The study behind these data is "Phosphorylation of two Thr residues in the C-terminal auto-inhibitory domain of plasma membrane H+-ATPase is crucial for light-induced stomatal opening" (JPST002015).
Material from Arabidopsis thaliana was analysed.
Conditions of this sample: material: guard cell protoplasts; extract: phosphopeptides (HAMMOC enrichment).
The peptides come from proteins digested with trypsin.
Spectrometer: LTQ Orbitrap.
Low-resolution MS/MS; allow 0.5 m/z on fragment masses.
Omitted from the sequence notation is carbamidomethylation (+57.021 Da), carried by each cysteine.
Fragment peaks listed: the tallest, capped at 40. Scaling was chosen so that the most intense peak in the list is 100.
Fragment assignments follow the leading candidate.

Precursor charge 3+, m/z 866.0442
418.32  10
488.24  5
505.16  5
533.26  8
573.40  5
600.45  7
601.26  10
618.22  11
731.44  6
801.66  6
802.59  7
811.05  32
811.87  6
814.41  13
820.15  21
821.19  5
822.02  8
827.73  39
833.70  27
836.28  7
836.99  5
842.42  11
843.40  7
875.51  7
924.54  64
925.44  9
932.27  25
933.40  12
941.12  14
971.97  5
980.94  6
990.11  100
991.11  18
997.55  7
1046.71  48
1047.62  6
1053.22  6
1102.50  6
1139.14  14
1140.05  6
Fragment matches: 418.32 [y3] | 533.26 [y4] | 990.11 [y16^2+] | 1046.71 [y17^2+] | 1139.14 [y19^2+] | 814.41 [y20^3+] | 505.16 [b5] | 618.22 [b6] | 731.44 [b7] | 924.54 [y15-H2O^2+] | 941.12 [y16-H3PO4^2+] | 980.94 [y16-H2O^2+] | 997.55 [y17-H3PO4^2+] | 488.24 [b5-NH3] | 600.45 [b6-H2O] | 601.26 [b6-NH3] | 842.42 [b8-H2O] | 820.15 [y14-H3PO4^2+ or y13^2+] | 833.70 [prec-H3PO4^3+]
First choice: VGYGQILEPEQIHDES(ph)STDNER - tentative, 40% or VGYGQILEPEQIHDESS(ph)TDNER - tentative, 40% or VGYGQILEPEQIHDESST(ph)DNER - speculative, 10%
Observed mass: 2595.111 Da